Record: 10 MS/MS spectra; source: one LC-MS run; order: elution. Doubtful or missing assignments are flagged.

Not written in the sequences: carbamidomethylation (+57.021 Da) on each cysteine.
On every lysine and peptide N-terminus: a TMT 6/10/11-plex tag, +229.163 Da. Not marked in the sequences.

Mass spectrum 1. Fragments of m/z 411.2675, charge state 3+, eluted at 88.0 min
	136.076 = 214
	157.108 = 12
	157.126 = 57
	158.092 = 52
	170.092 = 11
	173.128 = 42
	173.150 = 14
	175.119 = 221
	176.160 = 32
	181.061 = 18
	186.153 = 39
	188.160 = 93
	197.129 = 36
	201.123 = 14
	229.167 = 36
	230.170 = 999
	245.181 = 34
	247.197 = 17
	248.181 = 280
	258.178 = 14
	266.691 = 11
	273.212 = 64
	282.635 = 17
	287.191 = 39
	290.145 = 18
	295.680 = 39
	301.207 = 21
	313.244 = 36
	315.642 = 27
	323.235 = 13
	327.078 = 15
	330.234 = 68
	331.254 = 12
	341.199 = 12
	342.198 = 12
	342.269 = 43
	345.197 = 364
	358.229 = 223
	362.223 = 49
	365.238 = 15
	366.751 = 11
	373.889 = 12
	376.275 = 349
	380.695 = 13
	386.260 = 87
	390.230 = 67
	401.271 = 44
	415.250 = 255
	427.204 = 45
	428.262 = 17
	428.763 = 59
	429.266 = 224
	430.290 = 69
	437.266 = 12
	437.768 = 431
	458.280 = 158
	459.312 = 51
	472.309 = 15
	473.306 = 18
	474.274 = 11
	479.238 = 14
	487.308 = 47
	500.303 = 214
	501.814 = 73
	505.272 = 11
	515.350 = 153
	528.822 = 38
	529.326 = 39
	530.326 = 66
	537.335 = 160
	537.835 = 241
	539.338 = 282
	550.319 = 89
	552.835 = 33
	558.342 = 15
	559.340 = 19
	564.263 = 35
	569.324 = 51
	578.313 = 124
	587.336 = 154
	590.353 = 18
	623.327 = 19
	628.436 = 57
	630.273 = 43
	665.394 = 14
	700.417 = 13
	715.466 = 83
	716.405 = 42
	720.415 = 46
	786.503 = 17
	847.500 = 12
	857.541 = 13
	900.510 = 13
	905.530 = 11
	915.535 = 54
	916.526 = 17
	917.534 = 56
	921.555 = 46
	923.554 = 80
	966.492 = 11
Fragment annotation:
376.275  y1+
266.691  y2++
323.235  y3++
366.751  y4++
473.306  y7++
287.191  b1+
358.229  b2+
429.266  b3+
500.303  b4+
587.336  b5+
700.417  b6+
428.763  b7++
515.350  y2-NH3+
258.178  y2-NH3++
628.436  y3-NH3+
715.466  y4-NH3+
786.503  y5-NH3+
857.541  y6-NH3+
569.324  b5-H2O+
330.234  a2+
401.271  a3+
472.309  a4+
559.340  a5+
428.262  ASLR internal
230.170  whole tag
Proposed sequence: GAAASLRK
Certainty: 95%
Also possible: none
Precursor error: -0.6 ppm; Cleavages seen: 7 of 7; Neutral mass: 1230.781 Da

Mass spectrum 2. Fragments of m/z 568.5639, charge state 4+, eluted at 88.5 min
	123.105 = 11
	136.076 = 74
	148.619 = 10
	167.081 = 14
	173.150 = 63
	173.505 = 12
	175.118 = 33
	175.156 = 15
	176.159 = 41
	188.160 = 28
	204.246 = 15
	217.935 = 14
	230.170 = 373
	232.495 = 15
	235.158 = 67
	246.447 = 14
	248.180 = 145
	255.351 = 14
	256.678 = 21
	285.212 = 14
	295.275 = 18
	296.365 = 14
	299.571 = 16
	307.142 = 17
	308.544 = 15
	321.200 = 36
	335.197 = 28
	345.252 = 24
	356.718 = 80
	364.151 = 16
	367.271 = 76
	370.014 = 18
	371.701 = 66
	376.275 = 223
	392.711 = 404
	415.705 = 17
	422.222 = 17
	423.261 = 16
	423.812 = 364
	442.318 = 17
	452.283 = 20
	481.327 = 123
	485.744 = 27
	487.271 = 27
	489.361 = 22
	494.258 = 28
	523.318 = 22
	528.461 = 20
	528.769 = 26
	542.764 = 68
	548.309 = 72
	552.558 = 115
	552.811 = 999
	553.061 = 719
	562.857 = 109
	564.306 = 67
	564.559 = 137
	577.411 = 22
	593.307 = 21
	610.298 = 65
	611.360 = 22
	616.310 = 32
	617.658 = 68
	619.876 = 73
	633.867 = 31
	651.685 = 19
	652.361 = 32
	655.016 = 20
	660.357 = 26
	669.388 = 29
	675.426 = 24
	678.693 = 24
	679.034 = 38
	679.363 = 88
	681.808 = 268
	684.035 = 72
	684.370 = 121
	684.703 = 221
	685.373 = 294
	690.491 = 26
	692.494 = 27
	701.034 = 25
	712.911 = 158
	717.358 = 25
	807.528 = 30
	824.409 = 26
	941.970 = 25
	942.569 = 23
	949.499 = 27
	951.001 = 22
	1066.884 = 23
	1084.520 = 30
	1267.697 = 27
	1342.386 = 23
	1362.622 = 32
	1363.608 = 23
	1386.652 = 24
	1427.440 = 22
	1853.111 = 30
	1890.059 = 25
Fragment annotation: none
Proposed sequence: unidentified
Neutral mass: 2270.226 Da

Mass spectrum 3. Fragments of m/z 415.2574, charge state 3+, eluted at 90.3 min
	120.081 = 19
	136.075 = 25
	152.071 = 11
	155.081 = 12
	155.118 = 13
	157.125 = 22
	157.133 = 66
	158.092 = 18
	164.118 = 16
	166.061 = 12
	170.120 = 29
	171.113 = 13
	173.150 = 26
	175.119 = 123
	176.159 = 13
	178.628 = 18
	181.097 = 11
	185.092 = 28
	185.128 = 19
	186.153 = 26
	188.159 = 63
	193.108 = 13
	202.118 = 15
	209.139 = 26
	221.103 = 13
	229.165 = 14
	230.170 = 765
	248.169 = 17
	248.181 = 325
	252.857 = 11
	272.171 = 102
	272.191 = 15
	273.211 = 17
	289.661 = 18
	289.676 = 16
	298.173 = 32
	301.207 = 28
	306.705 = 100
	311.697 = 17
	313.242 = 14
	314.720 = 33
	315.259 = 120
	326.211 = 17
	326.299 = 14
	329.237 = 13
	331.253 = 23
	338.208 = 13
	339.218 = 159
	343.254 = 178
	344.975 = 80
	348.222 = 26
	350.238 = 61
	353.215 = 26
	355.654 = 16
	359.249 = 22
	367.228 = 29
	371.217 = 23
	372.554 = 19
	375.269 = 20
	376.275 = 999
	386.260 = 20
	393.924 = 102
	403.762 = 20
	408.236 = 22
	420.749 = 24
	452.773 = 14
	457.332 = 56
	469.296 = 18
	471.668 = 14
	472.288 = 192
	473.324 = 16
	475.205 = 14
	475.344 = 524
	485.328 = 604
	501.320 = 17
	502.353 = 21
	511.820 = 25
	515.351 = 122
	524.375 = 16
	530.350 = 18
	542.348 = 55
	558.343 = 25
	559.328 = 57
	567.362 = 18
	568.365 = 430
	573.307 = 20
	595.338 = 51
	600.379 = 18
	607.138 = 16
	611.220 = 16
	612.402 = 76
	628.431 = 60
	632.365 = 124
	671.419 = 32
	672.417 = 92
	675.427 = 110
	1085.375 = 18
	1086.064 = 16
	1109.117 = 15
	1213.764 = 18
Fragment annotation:
376.275  y1+
475.344  y2+
612.402  y3+
306.705  y3++
343.254  b1+
485.328  b3+
632.365  b4+
359.249  y1-NH3+
568.365  b4-CH4SO+
315.259  a1+
457.332  a3+
393.924  prec-CH4SO+++
230.170  whole tag
Proposed sequence: IAAM[+15.9949]HVK
Certainty: 55%
Also possible: none of these, 45%
Neutral mass: 1242.750 Da

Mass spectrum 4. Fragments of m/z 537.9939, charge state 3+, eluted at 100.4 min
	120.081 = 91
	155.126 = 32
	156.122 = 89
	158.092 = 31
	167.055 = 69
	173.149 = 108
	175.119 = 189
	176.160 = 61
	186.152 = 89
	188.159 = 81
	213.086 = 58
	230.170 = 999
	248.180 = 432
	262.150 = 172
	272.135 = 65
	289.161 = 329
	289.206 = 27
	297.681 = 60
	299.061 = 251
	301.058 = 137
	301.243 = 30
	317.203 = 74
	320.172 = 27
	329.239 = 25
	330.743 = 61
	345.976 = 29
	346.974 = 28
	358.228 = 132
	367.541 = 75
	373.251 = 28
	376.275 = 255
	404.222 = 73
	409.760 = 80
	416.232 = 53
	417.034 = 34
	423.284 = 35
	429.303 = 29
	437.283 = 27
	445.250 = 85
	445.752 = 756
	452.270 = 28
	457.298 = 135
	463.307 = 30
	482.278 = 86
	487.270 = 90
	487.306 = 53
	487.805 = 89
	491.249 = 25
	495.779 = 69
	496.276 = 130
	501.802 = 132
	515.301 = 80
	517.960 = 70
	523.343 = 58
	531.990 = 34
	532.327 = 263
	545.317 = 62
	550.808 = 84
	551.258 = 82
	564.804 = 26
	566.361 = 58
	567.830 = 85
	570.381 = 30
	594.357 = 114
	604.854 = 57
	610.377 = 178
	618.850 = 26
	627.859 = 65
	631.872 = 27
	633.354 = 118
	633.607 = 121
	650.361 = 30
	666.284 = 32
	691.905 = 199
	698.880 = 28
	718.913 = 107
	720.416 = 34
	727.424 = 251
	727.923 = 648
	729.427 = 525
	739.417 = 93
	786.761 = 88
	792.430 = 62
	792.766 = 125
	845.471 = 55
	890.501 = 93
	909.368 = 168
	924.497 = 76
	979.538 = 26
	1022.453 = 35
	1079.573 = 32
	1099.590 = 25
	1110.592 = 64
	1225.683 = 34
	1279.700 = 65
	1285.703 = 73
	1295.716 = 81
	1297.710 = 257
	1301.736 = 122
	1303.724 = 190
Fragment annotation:
376.275  y1+
463.307  y2+
739.417  y4+
317.203  b1+
373.251  b3++
437.283  b4++
618.850  b7++
501.802  b5-H2O++
289.206  a1+
531.990  prec-H2O+++
120.081  imm F
230.170  whole tag
Proposed sequence: SAKQFESK
Certainty: 25%
Also possible: SAKQEFSK, 20%; none of these, 55%
Neutral mass: 1610.960 Da

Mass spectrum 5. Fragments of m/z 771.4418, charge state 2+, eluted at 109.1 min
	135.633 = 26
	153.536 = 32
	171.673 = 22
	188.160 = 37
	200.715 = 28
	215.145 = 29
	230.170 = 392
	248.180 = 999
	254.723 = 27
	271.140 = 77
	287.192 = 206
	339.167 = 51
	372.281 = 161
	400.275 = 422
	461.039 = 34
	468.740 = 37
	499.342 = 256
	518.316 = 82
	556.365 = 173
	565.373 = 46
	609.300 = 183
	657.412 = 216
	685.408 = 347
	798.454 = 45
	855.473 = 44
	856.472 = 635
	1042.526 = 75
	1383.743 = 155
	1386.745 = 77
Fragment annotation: none
Proposed sequence: no reliable match
Neutral mass: 1540.869 Da

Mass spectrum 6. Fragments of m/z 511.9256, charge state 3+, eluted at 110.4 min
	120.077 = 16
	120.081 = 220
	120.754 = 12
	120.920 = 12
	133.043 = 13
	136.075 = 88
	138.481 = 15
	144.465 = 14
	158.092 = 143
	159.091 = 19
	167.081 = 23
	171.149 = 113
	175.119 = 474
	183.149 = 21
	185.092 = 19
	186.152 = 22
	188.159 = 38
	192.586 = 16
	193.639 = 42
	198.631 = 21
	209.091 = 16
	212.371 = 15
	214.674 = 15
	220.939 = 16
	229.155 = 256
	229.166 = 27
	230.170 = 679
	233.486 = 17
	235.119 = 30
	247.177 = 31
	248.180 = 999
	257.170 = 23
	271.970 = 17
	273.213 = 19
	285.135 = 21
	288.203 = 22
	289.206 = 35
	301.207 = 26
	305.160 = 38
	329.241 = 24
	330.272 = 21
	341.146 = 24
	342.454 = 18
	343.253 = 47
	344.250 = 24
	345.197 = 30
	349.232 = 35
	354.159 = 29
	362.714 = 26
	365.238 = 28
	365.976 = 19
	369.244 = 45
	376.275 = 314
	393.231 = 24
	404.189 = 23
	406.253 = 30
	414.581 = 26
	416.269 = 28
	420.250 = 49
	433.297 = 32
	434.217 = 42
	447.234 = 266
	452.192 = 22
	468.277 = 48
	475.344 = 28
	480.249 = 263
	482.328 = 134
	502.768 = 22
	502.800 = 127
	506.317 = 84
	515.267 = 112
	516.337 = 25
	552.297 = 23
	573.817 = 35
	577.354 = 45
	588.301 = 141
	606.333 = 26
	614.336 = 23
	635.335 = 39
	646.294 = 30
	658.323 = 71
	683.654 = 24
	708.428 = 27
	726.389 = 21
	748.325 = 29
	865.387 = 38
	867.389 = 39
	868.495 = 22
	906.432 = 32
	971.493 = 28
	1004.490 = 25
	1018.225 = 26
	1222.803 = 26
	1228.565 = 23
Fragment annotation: none
Proposed sequence: none found
Neutral mass: 1532.755 Da

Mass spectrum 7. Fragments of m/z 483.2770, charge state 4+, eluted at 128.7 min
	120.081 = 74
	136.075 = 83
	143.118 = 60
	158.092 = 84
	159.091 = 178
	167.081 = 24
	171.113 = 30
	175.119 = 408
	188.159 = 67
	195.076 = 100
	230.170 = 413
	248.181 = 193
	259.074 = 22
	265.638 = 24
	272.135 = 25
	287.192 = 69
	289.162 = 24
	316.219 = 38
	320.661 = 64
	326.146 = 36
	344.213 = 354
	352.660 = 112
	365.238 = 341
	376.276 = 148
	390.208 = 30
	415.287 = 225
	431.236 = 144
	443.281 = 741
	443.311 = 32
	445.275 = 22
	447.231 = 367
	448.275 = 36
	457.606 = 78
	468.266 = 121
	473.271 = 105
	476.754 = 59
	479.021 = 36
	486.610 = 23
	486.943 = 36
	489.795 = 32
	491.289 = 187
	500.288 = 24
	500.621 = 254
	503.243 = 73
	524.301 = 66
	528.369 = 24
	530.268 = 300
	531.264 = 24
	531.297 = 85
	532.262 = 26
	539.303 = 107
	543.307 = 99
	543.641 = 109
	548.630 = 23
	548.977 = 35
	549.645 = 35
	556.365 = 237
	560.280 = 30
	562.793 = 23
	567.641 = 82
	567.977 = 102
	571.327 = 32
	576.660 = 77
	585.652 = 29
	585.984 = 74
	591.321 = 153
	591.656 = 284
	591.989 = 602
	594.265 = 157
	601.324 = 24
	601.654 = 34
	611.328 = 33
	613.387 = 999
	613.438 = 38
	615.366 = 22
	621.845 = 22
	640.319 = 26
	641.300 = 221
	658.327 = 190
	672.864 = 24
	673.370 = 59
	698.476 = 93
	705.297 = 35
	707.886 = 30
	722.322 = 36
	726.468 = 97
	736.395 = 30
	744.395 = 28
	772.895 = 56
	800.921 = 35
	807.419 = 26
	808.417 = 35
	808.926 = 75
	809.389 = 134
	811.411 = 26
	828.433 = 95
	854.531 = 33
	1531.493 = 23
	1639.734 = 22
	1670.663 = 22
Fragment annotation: none
Proposed sequence: unassigned
Neutral mass: 1929.079 Da

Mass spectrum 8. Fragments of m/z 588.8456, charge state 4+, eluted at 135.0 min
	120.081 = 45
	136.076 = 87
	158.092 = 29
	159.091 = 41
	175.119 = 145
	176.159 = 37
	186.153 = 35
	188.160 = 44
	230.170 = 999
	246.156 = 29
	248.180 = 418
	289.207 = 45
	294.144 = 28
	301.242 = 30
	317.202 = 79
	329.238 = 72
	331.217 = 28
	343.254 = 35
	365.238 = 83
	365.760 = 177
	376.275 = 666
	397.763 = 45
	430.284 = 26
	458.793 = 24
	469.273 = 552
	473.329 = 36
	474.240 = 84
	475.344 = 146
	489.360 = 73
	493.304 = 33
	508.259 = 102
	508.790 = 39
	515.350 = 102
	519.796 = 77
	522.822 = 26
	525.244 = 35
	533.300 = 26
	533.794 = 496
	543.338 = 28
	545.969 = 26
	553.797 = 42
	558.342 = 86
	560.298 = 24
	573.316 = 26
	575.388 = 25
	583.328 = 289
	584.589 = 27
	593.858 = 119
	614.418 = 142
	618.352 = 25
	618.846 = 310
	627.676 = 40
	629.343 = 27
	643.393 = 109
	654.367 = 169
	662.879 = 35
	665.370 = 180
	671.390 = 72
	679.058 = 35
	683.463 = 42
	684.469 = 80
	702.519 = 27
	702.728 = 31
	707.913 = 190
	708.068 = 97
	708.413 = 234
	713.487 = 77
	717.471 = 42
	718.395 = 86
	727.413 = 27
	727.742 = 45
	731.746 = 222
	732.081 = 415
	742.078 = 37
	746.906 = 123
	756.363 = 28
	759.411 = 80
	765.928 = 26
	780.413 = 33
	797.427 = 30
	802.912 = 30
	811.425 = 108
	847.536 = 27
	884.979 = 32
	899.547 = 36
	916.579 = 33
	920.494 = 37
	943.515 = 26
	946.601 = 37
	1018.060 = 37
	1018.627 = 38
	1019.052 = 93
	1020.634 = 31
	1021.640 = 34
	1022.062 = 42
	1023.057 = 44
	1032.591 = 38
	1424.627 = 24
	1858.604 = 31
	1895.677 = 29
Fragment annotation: none
Proposed sequence: no confident match
Neutral mass: 2351.353 Da

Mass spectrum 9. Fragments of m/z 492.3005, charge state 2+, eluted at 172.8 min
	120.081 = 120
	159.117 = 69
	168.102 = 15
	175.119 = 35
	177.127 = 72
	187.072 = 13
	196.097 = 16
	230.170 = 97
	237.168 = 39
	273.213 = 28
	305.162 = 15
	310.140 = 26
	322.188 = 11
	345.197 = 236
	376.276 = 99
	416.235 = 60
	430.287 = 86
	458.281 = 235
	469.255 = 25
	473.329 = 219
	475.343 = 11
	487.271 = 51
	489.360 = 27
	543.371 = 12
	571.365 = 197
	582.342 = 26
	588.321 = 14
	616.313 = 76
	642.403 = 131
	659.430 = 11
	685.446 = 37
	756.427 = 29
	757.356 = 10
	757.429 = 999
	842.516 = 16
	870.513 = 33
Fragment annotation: none
Proposed sequence: not identified
Neutral mass: 982.586 Da

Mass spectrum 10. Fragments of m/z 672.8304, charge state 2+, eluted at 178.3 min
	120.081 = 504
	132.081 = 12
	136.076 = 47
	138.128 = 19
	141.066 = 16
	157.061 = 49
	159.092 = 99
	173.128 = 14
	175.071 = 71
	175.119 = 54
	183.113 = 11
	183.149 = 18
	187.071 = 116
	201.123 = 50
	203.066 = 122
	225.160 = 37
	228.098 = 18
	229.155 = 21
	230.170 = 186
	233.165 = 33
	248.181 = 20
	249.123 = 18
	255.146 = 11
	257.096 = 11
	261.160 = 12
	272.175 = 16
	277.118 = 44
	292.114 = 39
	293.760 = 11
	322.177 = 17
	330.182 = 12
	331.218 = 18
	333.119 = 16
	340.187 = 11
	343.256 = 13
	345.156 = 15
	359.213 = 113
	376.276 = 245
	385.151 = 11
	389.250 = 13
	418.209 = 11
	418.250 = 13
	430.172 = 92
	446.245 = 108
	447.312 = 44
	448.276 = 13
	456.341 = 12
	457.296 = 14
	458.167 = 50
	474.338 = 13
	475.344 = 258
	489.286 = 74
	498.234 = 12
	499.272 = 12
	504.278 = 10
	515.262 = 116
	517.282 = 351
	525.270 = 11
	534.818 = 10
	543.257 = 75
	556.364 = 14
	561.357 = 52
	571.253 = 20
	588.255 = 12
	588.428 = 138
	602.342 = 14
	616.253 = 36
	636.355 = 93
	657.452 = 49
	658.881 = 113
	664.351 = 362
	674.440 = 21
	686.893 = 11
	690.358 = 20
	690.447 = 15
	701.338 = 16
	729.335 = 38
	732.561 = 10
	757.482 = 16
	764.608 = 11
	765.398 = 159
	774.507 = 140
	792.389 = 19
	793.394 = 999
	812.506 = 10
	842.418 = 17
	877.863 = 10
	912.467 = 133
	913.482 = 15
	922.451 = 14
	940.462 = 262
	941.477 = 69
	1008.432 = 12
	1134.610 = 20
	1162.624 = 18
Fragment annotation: none
Proposed sequence: not identified
Neutral mass: 1343.646 Da

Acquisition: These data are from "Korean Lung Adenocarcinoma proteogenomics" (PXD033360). The sample is from Homo sapiens. Experimental condition: material: lung tissue; clinical group: never-smoker lung adenocarcinoma without EGFR or ALK alteration; extract: tryptic peptides, high-pH reversed-phase fraction, global proteome; fraction: 14. The sample was digested using trypsin. The spectra come from Q Exactive, and fragmentation was by HCD.